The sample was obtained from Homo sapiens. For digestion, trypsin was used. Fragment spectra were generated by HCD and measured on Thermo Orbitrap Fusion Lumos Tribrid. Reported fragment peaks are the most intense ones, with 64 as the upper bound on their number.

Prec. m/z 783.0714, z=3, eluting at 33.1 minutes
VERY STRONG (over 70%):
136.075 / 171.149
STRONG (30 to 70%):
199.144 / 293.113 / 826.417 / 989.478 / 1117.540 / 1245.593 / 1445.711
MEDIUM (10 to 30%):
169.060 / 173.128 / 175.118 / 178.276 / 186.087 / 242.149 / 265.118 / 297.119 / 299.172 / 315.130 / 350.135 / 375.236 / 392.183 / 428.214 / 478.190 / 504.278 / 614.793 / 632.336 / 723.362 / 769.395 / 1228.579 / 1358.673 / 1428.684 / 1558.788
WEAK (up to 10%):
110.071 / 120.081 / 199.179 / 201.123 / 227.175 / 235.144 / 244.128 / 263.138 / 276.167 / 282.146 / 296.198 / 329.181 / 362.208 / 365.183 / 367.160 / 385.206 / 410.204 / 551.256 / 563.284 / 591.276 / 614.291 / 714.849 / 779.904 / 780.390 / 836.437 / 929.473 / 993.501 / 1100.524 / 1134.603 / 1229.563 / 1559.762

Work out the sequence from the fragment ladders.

Precursor m/z 783.0714, charge 3+, neutral mass 2346.192 Da.

Reading the y ions from the C-terminus, with water plus a proton (19.018) as the start:
y1 175.118: +156.100 = R
y2 276.167: +101.049 = T
y3 375.236: +99.069 = V
y4 504.278: +129.042 = E
y5 632.336: +128.058 = Q
y6 769.395: +137.059 = H
y7 826.417: +57.022 = G
y8 989.478: +163.061 = Y
y9 1117.540: +128.062 = Q
y10 1245.593: +128.053 = Q
y11 1358.673: +113.080 = L/I
y12 1445.711: +87.038 = S
y13 1558.788: +113.077 = L/I
Mass difference, last y ion to MH+: 788.41 = residues not identified by this step

b ions in order from the N-terminus, measured from a proton (1.007):
b2 199.144: +198.137 = maybe V + V
b3 362.208: +163.064 = Y

b 362.208 plus y 1558.788 differs from the neutral mass plus two protons by 427.21 = residues not identified by this step

Result: [gap 198.137]Y[gap 427.21]LSLQQYGHQEVTR, incomplete where a mass is shown. L is written for L/I.

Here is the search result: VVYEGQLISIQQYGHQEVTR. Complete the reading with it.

198.137 Da is VV, whose residues add up to 198.137.
427.21 Da is EGQL, whose residues add up to 427.207.
The whole peptide comes to 2346.197 Da, against 2346.192 measured.

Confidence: 0.99
Labelled peaks: y1 175.118; y2 276.167; y3 375.236; y4 504.278; y5 632.336; y6 769.395; y6++ 385.206; y7 826.417; y8 989.478; y9 1117.540; y10 1245.593; y11 1358.673; y12 1445.711; y12++ 723.362; y13 1558.788; y13++ 779.904; y14++ 836.437; y17++ 993.501; b2 199.144; b3 362.208; y4-NH3++ 244.128; y9-NH3 1100.524; y10-NH3 1228.579; y10-H2O++ 614.291; y10-NH3++ 614.793; y12-NH3 1428.684; y12-NH3++ 714.849; a2 171.149; internal IS-CO 173.128; internal GQ 186.087; internal LI-CO 199.179; internal IS 201.123; internal LI 227.175; internal VY-CO 235.144; internal QL 242.149; internal VY 263.138; internal YE-CO 265.118; internal YE 293.113; internal EGQ-H2O 297.119; internal GQL 299.172; internal EGQ 315.130; internal SIQ 329.181; internal YEG 350.135; internal VYE 392.183; internal EGQL 428.214; internal YEGQ 478.190; imm. H 110.071; imm. Y 136.075